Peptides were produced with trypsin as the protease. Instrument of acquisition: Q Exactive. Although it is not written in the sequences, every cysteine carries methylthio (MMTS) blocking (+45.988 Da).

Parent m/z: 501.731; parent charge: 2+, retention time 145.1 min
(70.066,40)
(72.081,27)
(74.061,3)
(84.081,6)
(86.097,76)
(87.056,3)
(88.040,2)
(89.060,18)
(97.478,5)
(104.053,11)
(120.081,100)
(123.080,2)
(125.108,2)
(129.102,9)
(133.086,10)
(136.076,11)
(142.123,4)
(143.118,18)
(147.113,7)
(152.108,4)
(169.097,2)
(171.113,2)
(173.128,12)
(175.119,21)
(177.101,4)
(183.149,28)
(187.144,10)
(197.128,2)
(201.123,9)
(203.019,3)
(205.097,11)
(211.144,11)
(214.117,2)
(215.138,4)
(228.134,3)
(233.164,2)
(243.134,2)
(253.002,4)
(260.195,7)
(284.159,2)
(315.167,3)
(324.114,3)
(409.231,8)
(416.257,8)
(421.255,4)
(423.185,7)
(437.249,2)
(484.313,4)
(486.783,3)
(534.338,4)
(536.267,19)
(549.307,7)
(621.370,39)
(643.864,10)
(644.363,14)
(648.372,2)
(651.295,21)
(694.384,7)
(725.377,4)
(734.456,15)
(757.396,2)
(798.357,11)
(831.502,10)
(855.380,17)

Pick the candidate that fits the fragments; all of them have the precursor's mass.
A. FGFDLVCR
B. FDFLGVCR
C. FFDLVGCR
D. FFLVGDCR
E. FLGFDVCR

A, namely FGFDLVCR. Looking at matched b and y ions, we get 8 for A, 4 for B, 3 for C, 3 for D and 4 for E.

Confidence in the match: 99%
Matched peaks: 72.081 V immonium, 86.097 L/I immonium, 88.040 D immonium, 120.081 F immonium, 175.119 y1, 177.101 a2, 205.097 b2, 324.114 y2, 423.185 y3, 536.267 y4, 651.295 y5, 798.357 y6, 855.380 y7